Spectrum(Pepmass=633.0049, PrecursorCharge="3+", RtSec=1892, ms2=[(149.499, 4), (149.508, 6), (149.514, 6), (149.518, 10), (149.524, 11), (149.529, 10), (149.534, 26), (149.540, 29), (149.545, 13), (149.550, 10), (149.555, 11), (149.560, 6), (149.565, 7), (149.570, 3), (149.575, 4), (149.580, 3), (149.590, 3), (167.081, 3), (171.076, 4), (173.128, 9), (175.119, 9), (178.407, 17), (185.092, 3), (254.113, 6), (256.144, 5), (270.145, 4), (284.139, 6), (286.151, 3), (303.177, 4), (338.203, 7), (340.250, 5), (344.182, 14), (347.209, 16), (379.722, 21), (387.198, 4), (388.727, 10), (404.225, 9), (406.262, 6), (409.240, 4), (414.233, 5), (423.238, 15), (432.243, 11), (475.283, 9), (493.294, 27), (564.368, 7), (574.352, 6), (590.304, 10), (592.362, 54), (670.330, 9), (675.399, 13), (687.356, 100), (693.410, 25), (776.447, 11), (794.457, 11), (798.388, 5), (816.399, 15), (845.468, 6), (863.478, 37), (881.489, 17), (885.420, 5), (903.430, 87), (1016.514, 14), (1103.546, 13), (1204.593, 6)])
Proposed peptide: (+304.21)-TSVTTSISEPWTQR (prob. 99%)
Molecular formula: C76[13C]7H134N20[15N]2O28
Calculated monoisotopic mass: 1895.9913 Da
From protein: A-kinase anchor protein 11 (AKAP11, Q9UKA4)
Residues: 266-279
Peak annotations:
- y1, 175.119
- internal-PW-CO, 256.144
- internal-PW, 284.139
- y2-NH3, 286.151
- y2, 303.177
- y5^2, 344.182
- y3-NH3, 387.198
- y3, 404.225
- b1, 406.262
- b2-H2O, 475.283
- b2, 493.294
- a3, 564.368
- b3-H2O, 574.352
- y4, 590.304
- b3, 592.362
- y5-NH3, 670.330
- b4-H2O, 675.399
- y5, 687.356
- b4, 693.410
- b5-H2O, 776.447
- b5, 794.457
- y6-H2O, 798.388
- y6, 816.399
- b6-H2O, 863.478
- b6, 881.489
- y7-H2O, 885.420
- y7, 903.430
- y8, 1016.514
- y9, 1103.546
- y10, 1204.593

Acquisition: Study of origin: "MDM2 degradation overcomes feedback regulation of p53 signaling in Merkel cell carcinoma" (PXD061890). Taxonomy: Homo sapiens. Digested with trypsin. The instrument was Orbitrap Fusion Lumos, and the fragmentation method was HCD.